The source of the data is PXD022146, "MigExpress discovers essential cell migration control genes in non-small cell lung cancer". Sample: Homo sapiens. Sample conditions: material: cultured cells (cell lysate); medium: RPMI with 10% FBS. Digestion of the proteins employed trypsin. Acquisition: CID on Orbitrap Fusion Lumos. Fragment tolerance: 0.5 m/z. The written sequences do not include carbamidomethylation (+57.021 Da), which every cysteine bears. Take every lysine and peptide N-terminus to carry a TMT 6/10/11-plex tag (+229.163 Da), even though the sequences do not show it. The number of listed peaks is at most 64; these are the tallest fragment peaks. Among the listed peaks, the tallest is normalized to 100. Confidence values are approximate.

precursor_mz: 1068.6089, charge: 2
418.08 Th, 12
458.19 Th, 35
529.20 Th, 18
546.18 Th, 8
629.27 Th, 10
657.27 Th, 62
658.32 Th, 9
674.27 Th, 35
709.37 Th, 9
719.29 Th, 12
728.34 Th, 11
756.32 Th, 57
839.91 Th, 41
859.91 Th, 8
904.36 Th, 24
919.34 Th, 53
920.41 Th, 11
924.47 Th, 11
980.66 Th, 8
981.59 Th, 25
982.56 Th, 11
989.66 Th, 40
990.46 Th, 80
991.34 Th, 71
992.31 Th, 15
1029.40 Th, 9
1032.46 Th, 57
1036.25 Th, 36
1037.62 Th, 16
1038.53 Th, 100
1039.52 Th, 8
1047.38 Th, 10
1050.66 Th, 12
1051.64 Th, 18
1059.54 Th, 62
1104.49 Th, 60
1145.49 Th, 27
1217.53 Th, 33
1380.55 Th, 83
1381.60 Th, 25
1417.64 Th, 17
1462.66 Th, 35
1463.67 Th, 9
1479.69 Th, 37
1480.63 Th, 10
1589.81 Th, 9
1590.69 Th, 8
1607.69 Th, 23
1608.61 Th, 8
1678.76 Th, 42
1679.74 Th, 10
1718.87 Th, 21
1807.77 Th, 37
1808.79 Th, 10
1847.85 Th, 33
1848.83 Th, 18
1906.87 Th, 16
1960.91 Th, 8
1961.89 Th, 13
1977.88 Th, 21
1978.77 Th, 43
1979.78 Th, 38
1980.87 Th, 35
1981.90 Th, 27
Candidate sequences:
1) VEAQVYILSKEEGGR [confident]
PTMs: only the fixed ones
Formula: C89[13C]8H160N22[15N]2O29
Matched intensity: 65%
Bond coverage: 13 of 14
Observed mass: 2135.203 Da
Ion assignments:
* 1380.55 = y10
* 991.34 = y7
* 657.27 = b4
* 1059.54 = precursor-18(2+)
* 1104.49 = y8
* 756.32 = b5
* 1032.46 = b7
* 919.34 = b6
* 1678.76 = y13
* 839.91 = y13(2+)
* 1479.69 = y11
* 1807.77 = y14
* 458.19 = b2
* 1462.66 = y11-17
* 1217.53 = y9
* 1847.85 = b12
* 1145.49 = b8
* 981.59 = b14(2+)
* 1381.60 = y10 iso1
* 904.36 = y6
* 1607.69 = y12
* 1718.87 = b11
* 1848.83 = b12 iso1
* 529.20 = b3
* 992.31 = y7 iso1
* 1961.89 = b14
* 418.08 = y4
* 728.34 = a5
* 924.47 = b12(2+)
* 920.41 = b6 iso1
* 629.27 = a4
* 1679.74 = y13 iso1
* 1808.79 = y14 iso1
* 1480.63 = y11 iso1
* 1463.67 = y11-17 iso1
* 1589.81 = b10
* 658.32 = b4 iso1
* 1608.61 = y12 iso1
* 859.91 = b11(2+)